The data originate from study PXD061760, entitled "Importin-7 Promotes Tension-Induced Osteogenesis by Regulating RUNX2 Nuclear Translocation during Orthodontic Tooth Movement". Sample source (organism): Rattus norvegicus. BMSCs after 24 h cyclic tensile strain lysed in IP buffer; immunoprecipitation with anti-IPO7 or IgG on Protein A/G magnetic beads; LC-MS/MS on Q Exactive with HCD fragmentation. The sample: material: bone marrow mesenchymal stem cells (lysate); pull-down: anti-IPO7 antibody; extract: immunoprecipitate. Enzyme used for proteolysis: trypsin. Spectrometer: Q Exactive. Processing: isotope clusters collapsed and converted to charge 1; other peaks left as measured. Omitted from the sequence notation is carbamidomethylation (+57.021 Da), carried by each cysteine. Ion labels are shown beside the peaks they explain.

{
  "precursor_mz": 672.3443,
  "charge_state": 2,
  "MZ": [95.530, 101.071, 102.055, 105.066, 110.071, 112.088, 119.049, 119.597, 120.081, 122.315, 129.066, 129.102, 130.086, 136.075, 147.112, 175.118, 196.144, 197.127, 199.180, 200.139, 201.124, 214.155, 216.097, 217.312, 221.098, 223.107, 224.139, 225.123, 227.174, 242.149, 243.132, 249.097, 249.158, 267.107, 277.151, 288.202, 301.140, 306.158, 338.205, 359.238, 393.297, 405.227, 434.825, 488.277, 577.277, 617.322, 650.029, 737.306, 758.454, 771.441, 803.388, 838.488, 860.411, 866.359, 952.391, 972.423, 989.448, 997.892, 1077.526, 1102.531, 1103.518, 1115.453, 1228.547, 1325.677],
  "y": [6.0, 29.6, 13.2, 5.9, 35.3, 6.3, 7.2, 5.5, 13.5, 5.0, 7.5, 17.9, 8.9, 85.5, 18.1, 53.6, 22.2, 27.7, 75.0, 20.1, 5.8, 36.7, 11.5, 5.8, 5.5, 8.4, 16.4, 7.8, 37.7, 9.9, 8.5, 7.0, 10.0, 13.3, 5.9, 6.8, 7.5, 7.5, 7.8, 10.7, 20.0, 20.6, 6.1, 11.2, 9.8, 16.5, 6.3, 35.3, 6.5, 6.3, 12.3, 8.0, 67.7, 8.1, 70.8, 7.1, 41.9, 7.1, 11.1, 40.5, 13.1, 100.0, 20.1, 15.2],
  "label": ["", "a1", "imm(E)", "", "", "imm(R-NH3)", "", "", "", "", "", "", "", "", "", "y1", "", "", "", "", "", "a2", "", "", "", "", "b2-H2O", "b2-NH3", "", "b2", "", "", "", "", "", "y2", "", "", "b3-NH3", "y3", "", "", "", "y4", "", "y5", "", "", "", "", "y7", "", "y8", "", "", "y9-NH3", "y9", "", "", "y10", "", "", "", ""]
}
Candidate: QLLEGGEEEALR, 99%
Mass error: +0.9 ppm
Cleavages seen: 9 of 11
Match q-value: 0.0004
Protein: Unconventional myosin-Ic (Myo1c, Q63355)
Taxon: Rattus norvegicus
Termini: one end was not made by the enzyme
Order not fixed by the main ion series: Q1-L2, G6-E7